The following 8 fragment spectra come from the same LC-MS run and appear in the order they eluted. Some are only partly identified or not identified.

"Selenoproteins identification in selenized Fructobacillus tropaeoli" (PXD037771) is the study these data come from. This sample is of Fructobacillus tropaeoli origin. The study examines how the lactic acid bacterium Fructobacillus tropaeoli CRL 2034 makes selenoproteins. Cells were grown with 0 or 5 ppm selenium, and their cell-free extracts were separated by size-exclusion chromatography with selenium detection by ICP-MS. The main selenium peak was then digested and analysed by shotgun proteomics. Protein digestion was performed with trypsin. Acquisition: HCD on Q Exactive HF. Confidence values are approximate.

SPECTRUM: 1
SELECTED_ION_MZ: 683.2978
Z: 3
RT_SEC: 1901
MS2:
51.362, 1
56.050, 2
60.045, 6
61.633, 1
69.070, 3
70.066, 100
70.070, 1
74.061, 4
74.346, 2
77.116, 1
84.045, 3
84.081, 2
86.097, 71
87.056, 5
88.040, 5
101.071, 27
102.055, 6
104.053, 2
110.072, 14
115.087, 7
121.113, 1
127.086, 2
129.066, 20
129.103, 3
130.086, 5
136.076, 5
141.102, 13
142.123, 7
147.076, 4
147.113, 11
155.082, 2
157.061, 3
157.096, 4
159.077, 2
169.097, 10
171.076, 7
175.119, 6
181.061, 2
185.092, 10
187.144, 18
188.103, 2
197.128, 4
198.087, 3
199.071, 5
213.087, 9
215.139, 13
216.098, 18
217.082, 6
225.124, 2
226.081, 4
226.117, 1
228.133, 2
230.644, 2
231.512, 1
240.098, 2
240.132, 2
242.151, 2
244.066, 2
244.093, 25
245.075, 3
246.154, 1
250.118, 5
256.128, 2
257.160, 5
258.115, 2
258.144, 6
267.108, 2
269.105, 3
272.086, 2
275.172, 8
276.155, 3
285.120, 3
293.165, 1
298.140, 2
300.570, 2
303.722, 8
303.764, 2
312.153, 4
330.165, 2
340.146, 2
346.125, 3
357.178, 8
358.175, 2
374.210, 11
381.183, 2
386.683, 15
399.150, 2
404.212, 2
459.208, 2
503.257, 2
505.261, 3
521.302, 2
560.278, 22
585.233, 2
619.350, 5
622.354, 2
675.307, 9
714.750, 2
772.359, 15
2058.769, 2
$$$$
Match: GASSDAYHMTSPAPDGEGAAR (highly likely, 90%)
Bond coverage: 9 of 20; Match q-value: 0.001; Measured neutral mass: 2046.872 Da; Cleavage: one end was not made by the enzyme; Order taken from the database: G1-A2, S4-A13, G18-A19
Annotation: Imm-S = 60.045; Imm-P = 70.066; Imm-T = 74.061; Imm-E-H2O = 84.045; Imm-D = 88.040; a(2) = 101.071; Imm-E = 102.055; Imm-M = 104.053; Imm-H = 110.072; b(2) = 129.066; Imm-Y = 136.076; internal-PA-CO = 141.102; internal-SP-CO = 157.096; internal-AS = 159.077; internal-PA = 169.097; y(1) = 175.119; internal-SP = 185.092; a(3) = 188.103; b(3)-H2O = 198.087; internal-PD = 213.087; b(3) = 216.098; internal-GEG-H2O = 226.081; internal-GEG = 244.093; y(2) = 246.154; internal-SPA = 256.128; internal-HM = 269.105; b(4)-H2O = 285.120; internal-TSPA = 357.178; y(4) = 374.210; y(8)²⁺ = 386.683; internal-PDGE = 399.150; y(5) = 503.257; y(6) = 560.278; y(7) = 675.307; y(8) = 772.359

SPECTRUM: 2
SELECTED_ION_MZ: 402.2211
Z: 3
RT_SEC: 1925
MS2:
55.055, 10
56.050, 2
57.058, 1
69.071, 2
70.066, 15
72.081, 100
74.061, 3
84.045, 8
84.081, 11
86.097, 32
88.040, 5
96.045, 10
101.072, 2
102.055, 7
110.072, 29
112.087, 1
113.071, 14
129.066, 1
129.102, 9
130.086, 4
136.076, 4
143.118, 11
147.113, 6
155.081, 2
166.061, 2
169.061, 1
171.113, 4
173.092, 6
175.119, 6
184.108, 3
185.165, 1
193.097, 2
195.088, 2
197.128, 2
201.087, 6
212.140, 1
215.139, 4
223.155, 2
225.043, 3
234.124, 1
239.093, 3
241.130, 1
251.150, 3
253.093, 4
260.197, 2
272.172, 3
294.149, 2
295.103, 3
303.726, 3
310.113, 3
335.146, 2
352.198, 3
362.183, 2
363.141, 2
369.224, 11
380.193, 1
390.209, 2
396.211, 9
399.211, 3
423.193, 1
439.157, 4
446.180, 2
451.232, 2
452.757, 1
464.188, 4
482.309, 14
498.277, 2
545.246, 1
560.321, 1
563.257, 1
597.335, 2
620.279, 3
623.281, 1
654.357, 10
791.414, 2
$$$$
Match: VAEIHGDIPPR isolated at M+1 (almost certain, 99%)
Bond coverage: 9 of 10; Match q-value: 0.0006; Measured neutral mass: 1203.641 Da (M+1 peak); Order taken from the database: V1-A2
Annotation: Imm-P = 70.066; Imm-V = 72.081; Imm-E-H2O = 84.045; Imm-L/I = 86.097; Imm-D = 88.040; Imm-E = 102.055; Imm-H = 110.072; Imm-R-NH3 = 112.087; a(2) = 143.118; b(2) = 171.113; internal-AE-CO = 173.092; y(1) = 175.119; internal-HG = 195.088; internal-AE = 201.087; internal-IH-CO = 223.155; internal-IH = 251.150; y(2) = 272.172; internal-HGD = 310.113; y(3)-NH3 = 352.198; internal-EIH-H2O = 362.183; y(3) = 369.224; internal-EIH = 380.193; y(7)²⁺ = 396.211; internal-AEIH = 451.232; y(8)²⁺ = 452.757; y(4) = 482.309; y(5) = 597.335; y(6) = 654.357; y(7) = 791.414

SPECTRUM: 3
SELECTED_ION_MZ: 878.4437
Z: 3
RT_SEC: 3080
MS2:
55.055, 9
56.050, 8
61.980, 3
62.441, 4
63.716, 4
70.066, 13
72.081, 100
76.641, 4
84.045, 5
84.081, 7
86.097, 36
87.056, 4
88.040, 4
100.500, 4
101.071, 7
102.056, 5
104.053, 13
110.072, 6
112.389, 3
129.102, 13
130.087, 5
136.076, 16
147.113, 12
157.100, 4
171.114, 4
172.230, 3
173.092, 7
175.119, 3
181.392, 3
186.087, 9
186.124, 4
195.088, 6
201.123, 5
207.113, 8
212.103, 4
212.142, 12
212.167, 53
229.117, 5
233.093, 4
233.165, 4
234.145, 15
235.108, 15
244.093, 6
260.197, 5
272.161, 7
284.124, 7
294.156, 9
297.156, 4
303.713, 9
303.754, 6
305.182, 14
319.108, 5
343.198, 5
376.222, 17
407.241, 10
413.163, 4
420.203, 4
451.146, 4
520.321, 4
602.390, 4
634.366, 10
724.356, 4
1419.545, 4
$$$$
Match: HGVILNMASVVGQM(+15.99)GNVGQANYAASK isolated at M+1 (about even, 50%); or HGVILNM(+15.99)ASVVGQMGNVGQANYAASK isolated at M+1 (less likely, 30%)
Measured neutral mass: 2632.309 Da (M+1 peak)
Annotation for the leading candidate: Imm-V = 72.081; Imm-Q-NH3 = 84.045; Imm-K-NH3 = 84.081; Imm-L/I = 86.097; Imm-N = 87.056; Imm-Q = 101.071; Imm-M = 104.053; Imm-H = 110.072; y(1)-H2O = 129.102; y(1)-NH3 = 130.087; Imm-Y = 136.076; y(1) = 147.113; internal-GQ = 186.087; b(2) = 195.088; internal-YA-CO = 207.113; y(2) = 234.145; internal-YA = 235.108; b(3) = 294.156; y(3) = 305.182; internal-M(+15.99)GN = 319.108; internal-SVVG = 343.198; y(4) = 376.222; b(4) = 407.241; b(5) = 520.321; b(6) = 634.366; y(7) = 724.356

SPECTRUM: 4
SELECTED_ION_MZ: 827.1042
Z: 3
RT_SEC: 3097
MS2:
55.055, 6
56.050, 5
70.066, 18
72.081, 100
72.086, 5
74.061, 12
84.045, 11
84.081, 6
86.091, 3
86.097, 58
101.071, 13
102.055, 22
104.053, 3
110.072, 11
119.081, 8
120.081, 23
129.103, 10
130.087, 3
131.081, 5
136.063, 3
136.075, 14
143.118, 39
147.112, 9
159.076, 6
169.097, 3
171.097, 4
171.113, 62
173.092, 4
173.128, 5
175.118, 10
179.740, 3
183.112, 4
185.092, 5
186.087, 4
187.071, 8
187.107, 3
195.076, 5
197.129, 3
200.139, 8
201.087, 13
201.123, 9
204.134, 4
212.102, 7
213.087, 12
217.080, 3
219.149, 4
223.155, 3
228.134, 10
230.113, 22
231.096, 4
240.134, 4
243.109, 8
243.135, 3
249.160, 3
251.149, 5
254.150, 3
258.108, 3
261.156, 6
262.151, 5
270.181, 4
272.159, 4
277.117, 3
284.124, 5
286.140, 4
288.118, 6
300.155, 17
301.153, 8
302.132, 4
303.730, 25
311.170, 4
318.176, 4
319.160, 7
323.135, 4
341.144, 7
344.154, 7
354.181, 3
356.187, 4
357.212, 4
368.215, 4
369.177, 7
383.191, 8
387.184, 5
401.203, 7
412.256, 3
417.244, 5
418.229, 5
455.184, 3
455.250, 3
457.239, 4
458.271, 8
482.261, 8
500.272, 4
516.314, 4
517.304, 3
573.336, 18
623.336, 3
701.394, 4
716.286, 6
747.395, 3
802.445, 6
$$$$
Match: VAETQNITQAAADLHITQPTLSR isolated at M+1 (highly likely, 85%)
Bond coverage: 9 of 22; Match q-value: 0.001; Measured neutral mass: 2478.291 Da (M+1 peak); Order taken from the database: V1-A2, Q5-H15, P19-L21
Annotation: Imm-P = 70.066; Imm-V = 72.081; Imm-T = 74.061; Imm-E-H2O = 84.045; Imm-L/I = 86.097; Imm-Q = 101.071; Imm-E = 102.055; Imm-H = 110.072; a(2) = 143.118; internal-AD-CO = 159.076; b(2) = 171.113; internal-AE-CO = 173.092; internal-LS-CO = 173.128; y(1) = 175.118; internal-LS-H2O = 183.112; internal-AD = 187.071; internal-NI-CO = 200.139; internal-AE = 201.087; internal-LS = 201.123; internal-TQ-H2O = 212.102; internal-ET-H2O = 213.087; internal-LH-CO = 223.155; internal-NI = 228.134; internal-TQ = 230.113; internal-ET = 231.096; internal-QN = 243.109; internal-LH = 251.149; internal-AAD = 258.108; y(2) = 262.151; a(3) = 272.159; internal-AET-H2O = 284.124; b(3) = 300.155; internal-TQA = 301.153; internal-AET = 302.132; internal-TQN = 344.154; b(4)-H2O = 383.191; b(4) = 401.203; internal-TQNI = 457.239; y(8)²⁺ = 458.271; y(5) = 573.336; y(6) = 701.394; y(7) = 802.445

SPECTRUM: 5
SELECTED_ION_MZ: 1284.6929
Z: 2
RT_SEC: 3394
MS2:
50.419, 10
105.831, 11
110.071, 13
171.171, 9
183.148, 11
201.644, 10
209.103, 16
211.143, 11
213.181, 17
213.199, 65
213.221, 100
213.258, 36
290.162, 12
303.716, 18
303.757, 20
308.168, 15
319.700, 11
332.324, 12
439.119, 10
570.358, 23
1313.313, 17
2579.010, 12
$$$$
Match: HAVAPTGSISYVNNTTASLLPIVNK isolated at M+1 (about even, 45%); or HAVAPTGSISYVN(+0.98)NTTASLLPIVNK (less likely, 10%); or HAVAPTGSISYVNN(+0.98)TTASLLPIVNK (less likely, 5%)
Measured neutral mass: 2567.371 Da (M+1 peak)
Annotation for the leading candidate: Imm-H = 110.071; b(2) = 209.103; b(3)-H2O = 290.162; b(3) = 308.168; y(5) = 570.358

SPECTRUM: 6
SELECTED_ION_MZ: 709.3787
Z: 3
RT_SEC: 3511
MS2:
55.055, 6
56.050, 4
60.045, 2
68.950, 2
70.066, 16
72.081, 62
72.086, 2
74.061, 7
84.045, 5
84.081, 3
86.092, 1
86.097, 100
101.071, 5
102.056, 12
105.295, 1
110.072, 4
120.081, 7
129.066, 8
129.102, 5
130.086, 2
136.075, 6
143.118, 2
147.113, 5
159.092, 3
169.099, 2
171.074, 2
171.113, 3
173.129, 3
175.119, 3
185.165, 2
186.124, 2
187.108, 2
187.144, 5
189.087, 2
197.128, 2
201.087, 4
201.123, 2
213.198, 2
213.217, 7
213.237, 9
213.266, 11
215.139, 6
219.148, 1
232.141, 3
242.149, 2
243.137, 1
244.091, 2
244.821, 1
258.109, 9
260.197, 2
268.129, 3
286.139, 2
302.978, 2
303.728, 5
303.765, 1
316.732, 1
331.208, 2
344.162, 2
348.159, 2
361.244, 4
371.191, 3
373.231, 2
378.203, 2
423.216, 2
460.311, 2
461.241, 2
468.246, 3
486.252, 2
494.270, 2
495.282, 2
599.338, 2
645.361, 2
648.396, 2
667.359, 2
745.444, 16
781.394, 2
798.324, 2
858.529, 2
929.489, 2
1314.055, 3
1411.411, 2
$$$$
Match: ITM(+15.99)YGSEVLGAELPSTVTLK isolated at M+1 (highly likely, 90%)
Bond coverage: 8 of 19; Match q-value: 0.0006; Measured neutral mass: 2125.114 Da (M+1 peak); Order taken from the database: I1-T2, M3-E12, S15-T16
Annotation: Imm-S = 60.045; Imm-P = 70.066; Imm-V = 72.081; y(1)²⁺ = 74.061; Imm-E-H2O = 84.045; Imm-K-NH3 = 84.081; Imm-L/I = 86.097; internal-GA-CO = 101.071; Imm-E = 102.056; internal-GA = 129.066; y(1)-H2O = 129.102; y(1)-NH3 = 130.086; Imm-Y = 136.075; internal-LG-CO = 143.118; y(1) = 147.113; internal-ST-H2O = 171.074; internal-LG = 171.113; internal-TV-CO = 173.129; a(2) = 187.144; internal-ST = 189.087; b(2)-H2O = 197.128; internal-AE = 201.087; internal-TV = 201.123; b(2) = 215.139; internal-LGA = 242.149; internal-GAE = 258.109; y(2) = 260.197; internal-PST-H2O = 268.129; internal-PST = 286.139; b(3)-H2O = 344.162; y(3) = 361.244; internal-LGAE = 371.191; y(4) = 460.311; b(4)-CH4SO = 461.241; internal-PSTVT = 486.252; internal-PSTVTL = 599.338; y(6) = 648.396; y(7) = 745.444; y(8) = 858.529

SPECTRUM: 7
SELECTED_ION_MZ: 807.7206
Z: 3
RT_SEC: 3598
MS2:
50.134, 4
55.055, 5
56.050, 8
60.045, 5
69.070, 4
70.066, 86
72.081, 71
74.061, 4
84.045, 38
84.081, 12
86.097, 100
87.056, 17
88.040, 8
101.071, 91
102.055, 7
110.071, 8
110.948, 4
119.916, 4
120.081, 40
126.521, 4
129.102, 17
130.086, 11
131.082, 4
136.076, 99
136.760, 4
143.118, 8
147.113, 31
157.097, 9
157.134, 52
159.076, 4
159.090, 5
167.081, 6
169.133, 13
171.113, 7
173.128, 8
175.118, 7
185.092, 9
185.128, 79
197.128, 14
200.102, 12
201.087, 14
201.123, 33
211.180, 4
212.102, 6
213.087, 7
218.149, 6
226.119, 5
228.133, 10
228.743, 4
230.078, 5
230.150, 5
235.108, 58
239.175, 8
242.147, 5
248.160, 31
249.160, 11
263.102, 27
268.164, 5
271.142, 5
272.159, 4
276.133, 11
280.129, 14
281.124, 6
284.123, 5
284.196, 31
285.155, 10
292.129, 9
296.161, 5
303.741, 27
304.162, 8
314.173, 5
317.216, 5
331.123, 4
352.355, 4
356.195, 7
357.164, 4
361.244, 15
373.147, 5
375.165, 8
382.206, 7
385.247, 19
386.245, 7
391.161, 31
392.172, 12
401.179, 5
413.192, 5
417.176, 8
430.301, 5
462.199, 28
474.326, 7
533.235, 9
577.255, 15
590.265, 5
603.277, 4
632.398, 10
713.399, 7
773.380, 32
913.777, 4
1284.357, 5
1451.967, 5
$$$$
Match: DFQAAGLNPSYSENFM(+15.99)GTLLTK isolated at M+1 (highly likely, 90%)
Bond coverage: 9 of 21; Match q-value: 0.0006; Measured neutral mass: 2420.140 Da (M+1 peak); Order taken from the database: D1-F2, G6-M16, G17-T18
Annotation: Imm-S = 60.045; Imm-P = 70.066; y(1)²⁺ = 74.061; Imm-E-H2O = 84.045; Imm-K-NH3 = 84.081; Imm-L/I = 86.097; Imm-N = 87.056; a(1) = 88.040; Imm-Q = 101.071; Imm-E = 102.055; Imm-F = 120.081; y(1)-H2O = 129.102; y(1)-NH3 = 130.086; Imm-Y = 136.076; y(1) = 147.113; internal-AAG = 200.102; y(2)-H2O = 230.150; a(2) = 235.108; y(2) = 248.160; b(2) = 263.102; internal-QAA = 271.142; internal-GTL = 272.159; internal-GLN = 285.155; internal-SEN = 331.123; internal-AGLN = 356.195; y(3) = 361.244; b(3)-H2O = 373.147; internal-GLNP = 382.206; internal-GTLL = 385.247; b(3) = 391.161; b(4) = 462.199; y(4) = 474.326; b(5) = 533.235; y(6) = 632.398

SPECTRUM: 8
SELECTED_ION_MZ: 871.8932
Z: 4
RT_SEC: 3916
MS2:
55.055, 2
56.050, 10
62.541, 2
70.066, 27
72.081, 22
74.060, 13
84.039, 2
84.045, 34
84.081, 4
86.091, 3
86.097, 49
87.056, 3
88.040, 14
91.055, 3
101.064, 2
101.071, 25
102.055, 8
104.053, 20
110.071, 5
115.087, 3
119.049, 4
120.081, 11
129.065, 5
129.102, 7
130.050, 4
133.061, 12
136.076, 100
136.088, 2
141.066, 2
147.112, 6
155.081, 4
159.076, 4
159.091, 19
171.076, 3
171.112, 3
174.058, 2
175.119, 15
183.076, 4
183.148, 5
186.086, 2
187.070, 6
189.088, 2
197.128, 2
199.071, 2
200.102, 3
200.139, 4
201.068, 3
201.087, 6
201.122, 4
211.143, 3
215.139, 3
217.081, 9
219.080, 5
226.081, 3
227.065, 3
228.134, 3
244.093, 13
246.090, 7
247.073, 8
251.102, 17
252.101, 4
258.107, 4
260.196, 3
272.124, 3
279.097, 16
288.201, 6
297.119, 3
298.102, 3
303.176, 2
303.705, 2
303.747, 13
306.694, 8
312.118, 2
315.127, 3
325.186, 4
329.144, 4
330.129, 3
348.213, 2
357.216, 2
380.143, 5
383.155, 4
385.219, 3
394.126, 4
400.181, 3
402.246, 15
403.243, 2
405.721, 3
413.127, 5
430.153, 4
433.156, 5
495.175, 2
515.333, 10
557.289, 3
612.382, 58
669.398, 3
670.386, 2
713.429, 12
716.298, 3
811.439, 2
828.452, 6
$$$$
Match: MDWFDHTLSDTIRDEAEDQADYDTPLNIR isolated at M+2 (highly likely, 90%)
Bond coverage: 9 of 28; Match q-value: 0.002; Measured neutral mass: 3483.544 Da (M+2 peak); Order taken from the database: M1-D2, F4-Y22
Annotation: Imm-P = 70.066; Imm-T = 74.060; Imm-E-H2O = 84.045; Imm-L/I = 86.097; Imm-N = 87.056; Imm-D = 88.040; Imm-Q = 101.071; Imm-E = 102.055; Imm-M = 104.053; Imm-H = 110.071; Imm-F = 120.081; Imm-Y = 136.076; internal-AD-CO = 159.076; Imm-W = 159.091; y(1) = 175.119; internal-EA-H2O = 183.076; internal-PL-CO = 183.148; internal-AD = 187.070; internal-DT-CO = 189.088; internal-TL-H2O = 197.128; internal-DT-H2O = 199.071; internal-QA = 200.102; internal-LN-CO = 200.139; internal-EA = 201.087; internal-LS = 201.122; internal-PL = 211.143; internal-TL = 215.139; internal-DT = 217.081; a(2) = 219.080; internal-LN = 228.134; internal-DQ = 244.093; b(2) = 247.073; internal-DY-CO = 251.102; internal-DY = 279.097; y(2) = 288.201; y(5)²⁺ = 306.694; internal-EAE-H2O = 312.118; internal-DQA = 315.127; internal-PLN = 325.186; internal-EAE = 330.129; y(6)-H2O²⁺ = 348.213; y(6)²⁺ = 357.216; internal-YDT = 380.143; y(3)-NH3 = 385.219; internal-DYD = 394.126; y(3) = 402.246; y(7)-H2O²⁺ = 405.721; internal-DQAD = 430.153; b(3) = 433.156; internal-DYDT = 495.175; y(4) = 515.333; y(5) = 612.382; y(6) = 713.429; y(7)-NH3 = 811.439; y(7) = 828.452